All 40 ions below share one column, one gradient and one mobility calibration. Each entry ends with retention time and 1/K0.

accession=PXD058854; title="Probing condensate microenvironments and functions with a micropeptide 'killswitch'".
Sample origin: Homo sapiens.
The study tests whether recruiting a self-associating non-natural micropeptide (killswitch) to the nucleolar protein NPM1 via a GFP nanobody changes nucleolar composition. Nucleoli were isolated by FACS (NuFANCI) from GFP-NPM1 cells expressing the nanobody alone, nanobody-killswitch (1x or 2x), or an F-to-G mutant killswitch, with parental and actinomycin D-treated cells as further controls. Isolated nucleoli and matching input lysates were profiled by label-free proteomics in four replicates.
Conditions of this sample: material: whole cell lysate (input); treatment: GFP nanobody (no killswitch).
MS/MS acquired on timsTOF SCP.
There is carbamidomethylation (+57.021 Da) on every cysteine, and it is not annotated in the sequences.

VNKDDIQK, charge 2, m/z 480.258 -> 1/K0 0.820, RT 10.8 min
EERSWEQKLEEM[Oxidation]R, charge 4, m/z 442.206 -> 1/K0 0.747, RT 30.3 min
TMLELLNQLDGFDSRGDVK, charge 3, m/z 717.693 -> 1/K0 0.959, RT 54.9 min
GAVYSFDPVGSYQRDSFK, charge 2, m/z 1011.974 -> 1/K0 1.204, RT 37.5 min
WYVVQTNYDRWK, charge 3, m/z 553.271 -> 1/K0 0.812, RT 35.7 min
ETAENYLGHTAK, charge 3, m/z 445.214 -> 1/K0 0.748, RT 16.8 min
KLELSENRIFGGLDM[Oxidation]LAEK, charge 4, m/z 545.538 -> 1/K0 0.830, RT 44.1 min
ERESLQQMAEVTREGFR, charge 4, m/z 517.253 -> 1/K0 0.823, RT 33.3 min
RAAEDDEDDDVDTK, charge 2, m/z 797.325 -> 1/K0 1.023, RT 11.1 min
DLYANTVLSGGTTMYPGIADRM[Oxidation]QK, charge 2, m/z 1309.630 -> 1/K0 1.403, RT 44.1 min
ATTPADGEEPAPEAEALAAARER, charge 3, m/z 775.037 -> 1/K0 1.032, RT 31.1 min
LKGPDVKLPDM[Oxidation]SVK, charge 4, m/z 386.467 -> 1/K0 0.735, RT 33.0 min
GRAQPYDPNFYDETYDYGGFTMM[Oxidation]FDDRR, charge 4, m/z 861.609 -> 1/K0 1.019, RT 47.3 min
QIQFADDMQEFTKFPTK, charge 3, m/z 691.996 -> 1/K0 0.933, RT 44.8 min
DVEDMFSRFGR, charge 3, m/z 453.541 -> 1/K0 0.757, RT 40.5 min
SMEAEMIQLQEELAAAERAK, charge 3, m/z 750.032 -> 1/K0 0.999, RT 51.9 min
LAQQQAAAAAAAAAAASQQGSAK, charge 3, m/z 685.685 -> 1/K0 1.009, RT 29.8 min
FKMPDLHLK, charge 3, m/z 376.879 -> 1/K0 0.695, RT 34.7 min
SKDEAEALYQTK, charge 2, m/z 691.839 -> 1/K0 0.973, RT 16.8 min
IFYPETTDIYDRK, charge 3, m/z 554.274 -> 1/K0 0.836, RT 32.4 min
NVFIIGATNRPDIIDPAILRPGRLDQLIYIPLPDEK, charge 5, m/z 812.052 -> 1/K0 1.050, RT 61.2 min
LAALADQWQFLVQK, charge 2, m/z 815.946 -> 1/K0 1.081, RT 50.9 min
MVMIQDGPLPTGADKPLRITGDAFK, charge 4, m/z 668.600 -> 1/K0 0.929, RT 43.2 min
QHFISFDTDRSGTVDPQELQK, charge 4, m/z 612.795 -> 1/K0 0.865, RT 33.0 min
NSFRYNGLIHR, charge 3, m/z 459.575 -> 1/K0 0.717, RT 23.1 min
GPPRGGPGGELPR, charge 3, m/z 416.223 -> 1/K0 0.758, RT 15.7 min
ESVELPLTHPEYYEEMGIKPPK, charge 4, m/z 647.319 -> 1/K0 0.920, RT 42.8 min
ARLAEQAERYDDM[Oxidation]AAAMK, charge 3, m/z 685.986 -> 1/K0 0.887, RT 27.3 min
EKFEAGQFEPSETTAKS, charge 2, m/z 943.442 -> 1/K0 1.108, RT 24.1 min
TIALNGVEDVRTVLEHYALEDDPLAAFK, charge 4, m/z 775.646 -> 1/K0 0.971, RT 62.0 min
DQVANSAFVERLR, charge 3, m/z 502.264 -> 1/K0 0.812, RT 30.5 min
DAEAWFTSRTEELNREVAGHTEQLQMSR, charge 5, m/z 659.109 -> 1/K0 0.886, RT 44.2 min
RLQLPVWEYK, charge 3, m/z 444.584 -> 1/K0 0.757, RT 39.4 min
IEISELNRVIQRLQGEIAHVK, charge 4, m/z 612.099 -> 1/K0 0.852, RT 55.6 min
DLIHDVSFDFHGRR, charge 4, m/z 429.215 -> 1/K0 0.706, RT 37.7 min
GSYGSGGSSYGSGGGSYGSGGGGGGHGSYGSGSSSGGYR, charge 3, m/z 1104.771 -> 1/K0 1.052, RT 16.3 min
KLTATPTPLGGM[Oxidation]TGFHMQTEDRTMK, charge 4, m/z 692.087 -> 1/K0 0.962, RT 35.2 min
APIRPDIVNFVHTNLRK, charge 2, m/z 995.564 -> 1/K0 1.227, RT 36.7 min
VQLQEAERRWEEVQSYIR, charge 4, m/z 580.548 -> 1/K0 0.827, RT 42.2 min
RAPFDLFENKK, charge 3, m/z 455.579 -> 1/K0 0.761, RT 32.0 min